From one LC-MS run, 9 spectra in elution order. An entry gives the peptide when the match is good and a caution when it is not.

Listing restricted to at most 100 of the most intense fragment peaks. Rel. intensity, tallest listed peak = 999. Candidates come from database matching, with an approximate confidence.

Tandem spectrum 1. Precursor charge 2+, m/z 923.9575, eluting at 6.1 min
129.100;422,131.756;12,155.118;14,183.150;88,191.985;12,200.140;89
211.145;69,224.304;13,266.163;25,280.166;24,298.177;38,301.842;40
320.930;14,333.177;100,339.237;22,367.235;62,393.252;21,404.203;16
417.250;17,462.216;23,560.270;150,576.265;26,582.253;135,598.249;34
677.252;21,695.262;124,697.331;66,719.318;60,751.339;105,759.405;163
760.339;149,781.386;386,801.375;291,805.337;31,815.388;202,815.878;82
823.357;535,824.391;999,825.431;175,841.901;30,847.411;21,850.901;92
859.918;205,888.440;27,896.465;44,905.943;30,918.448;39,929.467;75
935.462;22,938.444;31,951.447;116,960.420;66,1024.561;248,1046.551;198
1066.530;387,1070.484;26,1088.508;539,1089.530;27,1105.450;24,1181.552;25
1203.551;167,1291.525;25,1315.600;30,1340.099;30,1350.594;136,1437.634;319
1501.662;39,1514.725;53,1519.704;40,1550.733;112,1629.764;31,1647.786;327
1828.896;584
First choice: AKPLSFDHKPQNEGEK, carrying a sodium ion in place of a proton (+21.982 Da) at an undetermined site, good
Ions assigned: internal PL-CO (183.150); b2 (200.140); internal PL (211.145); internal HK (266.163); b3-NH3 (280.166); internal PLS (298.177); y3 (333.177); internal KPL (339.237); b4-NH3 (393.252); y4 (462.216); y5 (576.265); internal PLSFD[+21.9819] (582.253); y12 2+ (719.318); b7 (781.386); y7 (801.375); y14-H2O 2+ (815.388); y14-NH3 2+ (815.878); y14 2+ (824.391); b15-H2O 2+ (841.901); b15 2+ (850.901); y15 2+ (888.440); b8 (918.448); y8 (929.467); b9 (1046.551); y9 (1066.530); y10 (1203.551); y11 (1350.594); y12 (1437.634); b13 (1514.725); y13 (1550.733); y14-H2O (1629.764); y14 (1647.786)

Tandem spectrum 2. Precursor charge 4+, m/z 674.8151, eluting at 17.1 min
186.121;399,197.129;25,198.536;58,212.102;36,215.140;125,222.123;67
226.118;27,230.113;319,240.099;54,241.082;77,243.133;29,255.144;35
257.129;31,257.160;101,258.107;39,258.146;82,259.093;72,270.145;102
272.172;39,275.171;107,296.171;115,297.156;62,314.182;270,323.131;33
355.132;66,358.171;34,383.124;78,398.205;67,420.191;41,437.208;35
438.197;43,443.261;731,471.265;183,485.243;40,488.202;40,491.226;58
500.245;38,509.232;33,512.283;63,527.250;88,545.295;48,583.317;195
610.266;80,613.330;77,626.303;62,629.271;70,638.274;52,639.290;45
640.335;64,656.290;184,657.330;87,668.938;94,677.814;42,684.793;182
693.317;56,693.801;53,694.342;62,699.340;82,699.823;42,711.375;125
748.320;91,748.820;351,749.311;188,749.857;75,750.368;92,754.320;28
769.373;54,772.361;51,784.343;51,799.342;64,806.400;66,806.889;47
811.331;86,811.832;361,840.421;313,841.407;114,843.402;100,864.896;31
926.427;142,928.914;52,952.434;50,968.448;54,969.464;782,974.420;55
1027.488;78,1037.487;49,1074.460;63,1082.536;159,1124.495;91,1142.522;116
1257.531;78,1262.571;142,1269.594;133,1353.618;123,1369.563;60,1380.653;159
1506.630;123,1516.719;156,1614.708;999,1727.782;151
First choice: GKQPATGAEELTQQDDTSKTS[+79.9663]PAQK, good
Cleavages seen: 16 of 24
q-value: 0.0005
Order taken from the database: G1-K2, P4-T6, T12-Q14, S18-T20, Q24-K25
Ions assigned: b2 (186.121); internal LT-H2O (197.129); internal TQ-H2O (212.102); internal LT (215.140); internal QP (226.118); internal TQ (230.113); internal GAE-H2O (240.099); internal EE-H2O (241.082); internal EL (243.133); y2-H2O (257.160); internal GAE (258.107); y2-NH3 (258.146); internal EE (259.093); internal PAT (270.145); y2 (275.171); b3-H2O (296.171); b3-NH3 (297.156); b3 (314.182); internal TQQ (358.171); internal QPAT (398.205); y4 (443.261); b10 2+ (485.243); y5-H3PO4 (512.283); b6 (583.317); y5 (610.266); y6-H3PO4 (613.330); y11 2+ (629.271); b7 (640.335); y12-NH3 2+ (684.793); b8-NH3 (694.342); b8 (711.375); y13-H2O 2+ (748.320); y13-NH3 2+ (748.820); b15-NH3 2+ (769.373); b22 3+ (784.343); y14-NH3 2+ (799.342); b9 (840.421); y8 (926.427); y16 2+ (928.914); b10-NH3 (952.434); b10 (969.464); y9 (1027.488); b11 (1082.536); y10-H2O (1124.495); y10 (1142.522); y11 (1257.531); y14-H3PO4 (1516.719); y14 (1614.708); y15 (1727.782)

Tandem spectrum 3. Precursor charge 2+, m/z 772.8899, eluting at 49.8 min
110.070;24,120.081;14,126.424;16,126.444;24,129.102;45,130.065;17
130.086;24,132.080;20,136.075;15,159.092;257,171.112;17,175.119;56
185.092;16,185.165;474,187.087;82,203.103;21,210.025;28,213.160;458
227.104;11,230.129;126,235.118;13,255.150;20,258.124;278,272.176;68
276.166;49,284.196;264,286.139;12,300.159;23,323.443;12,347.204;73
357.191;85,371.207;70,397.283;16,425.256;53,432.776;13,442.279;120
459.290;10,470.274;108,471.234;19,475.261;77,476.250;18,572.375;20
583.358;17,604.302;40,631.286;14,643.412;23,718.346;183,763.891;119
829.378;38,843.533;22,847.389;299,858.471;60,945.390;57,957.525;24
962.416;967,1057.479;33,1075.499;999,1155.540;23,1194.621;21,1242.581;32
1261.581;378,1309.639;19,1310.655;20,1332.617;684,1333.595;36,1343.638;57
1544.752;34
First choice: IVAWLDENQ[+0.9840]QATR, fair / IVAWLDENQQ[+0.9840]ATR, speculative
Positional isomers that this scan does not fully resolve.
Ions assigned, assuming the first: immonium W (159.092); internal VA (171.112); y1 (175.119); a2 (185.165); b2 (213.160); internal AW-CO (230.129); internal AW (258.124); y2 (276.166); b3 (284.196); y3 (347.204); internal VAW (357.191); internal AWL (371.207); a4 (442.279); b4 (470.274); y4 (475.261); b5 (583.358); y5 (604.302); y10 2+ (631.286); y6 (718.346); y7-H2O (829.378); y7 (847.389); y8-NH3 (945.390); y8 (962.416); y9-H2O (1057.479); y9 (1075.499); y10 (1261.581); y11 (1332.617)

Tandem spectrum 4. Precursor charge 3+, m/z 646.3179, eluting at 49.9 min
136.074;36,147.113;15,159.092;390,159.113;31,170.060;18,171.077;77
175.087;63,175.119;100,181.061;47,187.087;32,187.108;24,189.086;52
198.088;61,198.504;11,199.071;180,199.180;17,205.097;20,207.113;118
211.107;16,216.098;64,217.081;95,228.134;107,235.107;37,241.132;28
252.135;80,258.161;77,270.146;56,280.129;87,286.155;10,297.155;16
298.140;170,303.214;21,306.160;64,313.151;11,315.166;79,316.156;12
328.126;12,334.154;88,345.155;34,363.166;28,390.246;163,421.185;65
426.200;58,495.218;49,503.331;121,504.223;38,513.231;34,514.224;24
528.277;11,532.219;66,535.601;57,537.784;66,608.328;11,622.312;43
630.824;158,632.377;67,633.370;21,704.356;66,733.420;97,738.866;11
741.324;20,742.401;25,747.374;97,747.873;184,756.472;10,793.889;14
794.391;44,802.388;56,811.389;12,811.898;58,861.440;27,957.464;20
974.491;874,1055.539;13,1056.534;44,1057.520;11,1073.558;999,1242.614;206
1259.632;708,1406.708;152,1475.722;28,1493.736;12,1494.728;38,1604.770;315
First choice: ESVQSFWVN[-17.0265]GSTEISKR, fair
Ions assigned: immonium W (159.092); internal SV-CO (159.113); y1 (175.119); internal SV (187.108); a2 (189.086); internal QS-H2O (198.088); b2-H2O (199.071); internal SF-CO (207.113); internal QS (216.098); b2 (217.081); internal VQ (228.134); internal SF (235.107); internal WV-CO (258.161); internal WV (286.155); internal SVQ-H2O (297.155); b3-H2O (298.140); y2 (303.214); internal FW-CO (306.160); internal SVQ (315.166); internal FW (334.154); internal QSF-H2O (345.155); internal QSF (363.166); y3 (390.246); internal SFW (421.185); b4-H2O (426.200); y4 (503.331); b5-H2O (513.231); y10-H2O 2+ (528.277); y5 (632.377); y6 (733.420); y13-NH3 2+ (738.866); y13 2+ (747.374); y9-NH3 (957.464); y9 (974.491); y10-H2O (1055.539); y10-NH3 (1056.534); y10 (1073.558); y11-NH3 (1242.614); y11 (1259.632); y12 (1406.708); y13-H2O (1475.722); y13 (1493.736); y14-NH3 (1604.770)

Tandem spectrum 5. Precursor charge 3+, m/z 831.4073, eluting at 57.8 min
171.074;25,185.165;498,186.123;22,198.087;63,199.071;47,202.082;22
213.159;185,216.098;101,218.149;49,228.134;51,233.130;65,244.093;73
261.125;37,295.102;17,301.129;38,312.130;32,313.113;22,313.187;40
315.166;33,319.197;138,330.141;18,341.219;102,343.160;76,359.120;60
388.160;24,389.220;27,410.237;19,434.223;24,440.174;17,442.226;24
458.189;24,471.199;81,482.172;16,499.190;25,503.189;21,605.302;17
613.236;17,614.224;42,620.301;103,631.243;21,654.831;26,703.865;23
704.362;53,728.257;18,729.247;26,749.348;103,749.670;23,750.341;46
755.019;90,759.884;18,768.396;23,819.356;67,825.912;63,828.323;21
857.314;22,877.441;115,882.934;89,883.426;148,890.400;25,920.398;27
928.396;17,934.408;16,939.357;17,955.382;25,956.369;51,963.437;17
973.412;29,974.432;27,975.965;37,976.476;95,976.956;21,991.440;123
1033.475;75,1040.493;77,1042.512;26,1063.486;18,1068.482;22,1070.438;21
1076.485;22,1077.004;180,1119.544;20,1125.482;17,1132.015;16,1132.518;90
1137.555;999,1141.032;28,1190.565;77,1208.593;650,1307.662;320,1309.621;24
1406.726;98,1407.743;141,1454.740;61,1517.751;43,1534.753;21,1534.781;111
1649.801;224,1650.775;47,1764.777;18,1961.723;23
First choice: LVQSNWDN[+0.9840]QVVAPYKEWDTAK, good / LVQSNWDNQ[+0.9840]VVAPYKEWDTAK, speculative
Positional isomers that this scan does not fully resolve.
Cleavages seen: 17 of 20
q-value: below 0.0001
Order taken from the database: L1-V2, S4-N5, A20-K21
Ions assigned, assuming the first: a2 (185.165); internal QS-H2O (198.087); internal SN (202.082); b2 (213.159); internal QS (216.098); y2 (218.149); internal VQ (228.134); internal N[+0.9840]Q (244.093); internal PY (261.125); internal NW (301.129); internal QSN-H2O (312.130); internal VQS (315.166); y3 (319.197); internal QSN (330.141); b3 (341.219); internal N[+0.9840]QV (343.160); internal DN[+0.9840]Q (359.120); internal SNW (388.160); internal PYK (389.220); b4-H2O (410.237); y4 (434.223); internal N[+0.9840]QVV (442.226); internal DN[+0.9840]QV (458.189); internal SNWD (503.189); y5 (620.301); y12 2+ (703.865); y6 (749.348); y7 (877.441); y15 2+ (882.934); y16 2+ (975.965); y8 (1040.493); b9-H2O (1068.482); y18 2+ (1076.485); y9-H2O (1119.544); y19-NH3 2+ (1132.015); y9 (1137.555); y10-H2O (1190.565); y10 (1208.593); y11 (1307.662); y12 (1406.726); y13-NH3 (1517.751); y13 (1534.781); y14 (1649.801)

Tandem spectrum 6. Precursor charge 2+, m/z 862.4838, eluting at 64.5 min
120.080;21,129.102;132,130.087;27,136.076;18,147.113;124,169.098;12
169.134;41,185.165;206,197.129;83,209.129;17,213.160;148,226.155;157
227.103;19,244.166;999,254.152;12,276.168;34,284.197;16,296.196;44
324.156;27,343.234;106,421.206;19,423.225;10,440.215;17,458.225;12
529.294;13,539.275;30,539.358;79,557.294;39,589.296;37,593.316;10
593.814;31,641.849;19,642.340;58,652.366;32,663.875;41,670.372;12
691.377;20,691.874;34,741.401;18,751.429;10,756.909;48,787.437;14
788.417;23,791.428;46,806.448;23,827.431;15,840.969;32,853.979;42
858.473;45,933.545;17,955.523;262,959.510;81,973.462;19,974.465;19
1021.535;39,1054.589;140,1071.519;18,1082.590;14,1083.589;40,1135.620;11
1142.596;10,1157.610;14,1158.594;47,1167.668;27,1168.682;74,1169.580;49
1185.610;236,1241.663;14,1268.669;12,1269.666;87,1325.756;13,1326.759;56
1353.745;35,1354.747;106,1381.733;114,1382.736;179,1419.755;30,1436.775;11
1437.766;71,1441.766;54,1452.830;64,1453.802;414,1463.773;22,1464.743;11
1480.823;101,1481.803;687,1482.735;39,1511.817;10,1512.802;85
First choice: LVADGTIVPAPEPVVPK, carrying a sodium ion in place of a proton (+21.982 Da) at an undetermined site, good
Ions assigned: y1-H2O (129.102); y1-NH3 (130.087); y1 (147.113); internal PA (169.098); internal VP-CO (169.134); a2 (185.165); internal VP (197.129); b2 (213.160); y2-H2O (226.155); y2 (244.166); b3 (284.197); internal PVV (296.196); y3 (343.234); a6 (529.294); b6-H2O (539.275); y5 (539.358); b6 (557.294); b7-H2O (652.366); b7 (670.372); b8-H2O (751.429); y7 (787.437); parent-NH3 2+ (853.979); y8 (858.473); y9 (955.523); y10 (1054.589); a12 (1157.610); y11 (1167.668); b12 (1185.610); y13 (1325.756); a14 (1353.745); b14 (1381.733); b14 isotope (1382.736); b15 (1480.823); y15 (1511.817)

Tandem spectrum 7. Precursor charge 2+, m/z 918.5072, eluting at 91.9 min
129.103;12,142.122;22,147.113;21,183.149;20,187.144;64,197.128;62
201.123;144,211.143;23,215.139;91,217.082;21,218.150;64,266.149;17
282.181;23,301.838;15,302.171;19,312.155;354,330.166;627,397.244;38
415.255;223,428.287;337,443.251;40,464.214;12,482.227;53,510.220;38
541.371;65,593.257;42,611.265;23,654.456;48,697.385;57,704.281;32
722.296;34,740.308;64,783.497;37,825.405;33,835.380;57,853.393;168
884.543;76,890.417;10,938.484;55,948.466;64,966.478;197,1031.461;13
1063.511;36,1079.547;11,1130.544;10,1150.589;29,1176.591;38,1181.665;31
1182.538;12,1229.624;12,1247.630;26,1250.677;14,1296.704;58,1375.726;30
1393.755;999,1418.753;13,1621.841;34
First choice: LTDIPDD[-18.0106]SLTELLPIAK, tentative / LTDIPD[-18.0106]DSLTELLPIAK, speculative / LTDIPDDS[-18.0106]LTELLPIAK, speculative
Positional isomers that this scan does not fully resolve.
Ions assigned, assuming the first: y1-H2O (129.103); y1 (147.113); internal IP-CO (183.149); a2 (187.144); b2-H2O (197.128); y2-NH3 (201.123); internal IP (211.143); b2 (215.139); internal TD (217.082); y2 (218.150); internal PIA (282.181); a3 (302.171); b3-H2O (312.155); b3 (330.166); a4 (415.255); y4 (428.287); b4 (443.251); internal PDD[-18.0106]SL (510.220); y5 (541.371); internal PDD[-18.0106]SLT (611.265); y6 (654.456); y13 2+ (697.385); y7 (783.497); y8 (884.543); y11 (1181.665); y12 (1296.704); y13 (1393.755)

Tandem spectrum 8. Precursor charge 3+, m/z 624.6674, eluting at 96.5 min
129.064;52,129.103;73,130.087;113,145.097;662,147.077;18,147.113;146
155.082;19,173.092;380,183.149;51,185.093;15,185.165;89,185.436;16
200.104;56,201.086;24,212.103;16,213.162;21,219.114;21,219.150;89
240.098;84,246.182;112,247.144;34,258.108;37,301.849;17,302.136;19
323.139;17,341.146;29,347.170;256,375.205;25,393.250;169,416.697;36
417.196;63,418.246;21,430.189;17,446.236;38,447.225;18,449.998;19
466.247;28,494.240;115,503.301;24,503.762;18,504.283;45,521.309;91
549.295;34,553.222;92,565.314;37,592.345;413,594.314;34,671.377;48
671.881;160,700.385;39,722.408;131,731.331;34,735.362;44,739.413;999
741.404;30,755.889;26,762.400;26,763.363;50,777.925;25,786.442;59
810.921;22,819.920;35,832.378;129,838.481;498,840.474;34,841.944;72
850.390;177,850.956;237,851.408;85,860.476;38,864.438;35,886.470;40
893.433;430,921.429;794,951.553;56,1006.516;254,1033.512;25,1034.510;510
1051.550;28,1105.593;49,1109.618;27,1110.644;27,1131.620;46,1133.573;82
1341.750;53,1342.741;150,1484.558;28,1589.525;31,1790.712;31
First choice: no reliable match

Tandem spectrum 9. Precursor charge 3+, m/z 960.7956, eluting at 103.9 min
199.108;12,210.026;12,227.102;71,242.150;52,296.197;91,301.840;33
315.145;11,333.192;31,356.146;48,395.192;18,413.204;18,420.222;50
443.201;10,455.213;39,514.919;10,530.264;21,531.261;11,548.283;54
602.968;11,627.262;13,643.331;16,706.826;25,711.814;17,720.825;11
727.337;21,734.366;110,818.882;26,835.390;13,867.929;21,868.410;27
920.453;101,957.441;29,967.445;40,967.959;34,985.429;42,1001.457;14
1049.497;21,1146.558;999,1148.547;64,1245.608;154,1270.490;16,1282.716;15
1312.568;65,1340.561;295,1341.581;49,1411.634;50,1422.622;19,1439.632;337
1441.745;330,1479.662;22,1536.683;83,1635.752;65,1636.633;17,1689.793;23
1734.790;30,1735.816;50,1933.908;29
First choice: GLASDGGLYIPEEVPVVPESVWQSWK + a calcium ion in place of two protons (+37.947 Da) (site open), good
Ions assigned: internal PE-CO (199.108); internal PE (227.102); b3 (242.150); internal VPV (296.197); internal WQ (315.145); y2 (333.192); internal VPES (413.204); y3 (420.222); y4-H2O (530.264); y4-NH3 (531.261); y4 (548.283); internal PESVWQ (727.337); y5 (734.366); y7 (920.453); y16 2+ (967.445); y8 (1049.497); y9 (1146.558); y10 (1245.608); a13 (1312.568); b13 (1340.561); a14 (1411.634); b14 (1439.632); y12 (1441.745); b15 (1536.683); b16 (1635.752); y16 (1933.908)

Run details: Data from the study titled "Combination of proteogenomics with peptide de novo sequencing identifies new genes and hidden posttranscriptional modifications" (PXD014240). Sample species: Sordaria macrospora. Sample conditions: strain: R19027 (wild type); genotype: wild type; genome: PRJNA391581; material: mycelium; time: 7 days; medium: BMM liquid medium; method: trypsin digestion, pH 8. Proteolysis was carried out with trypsin.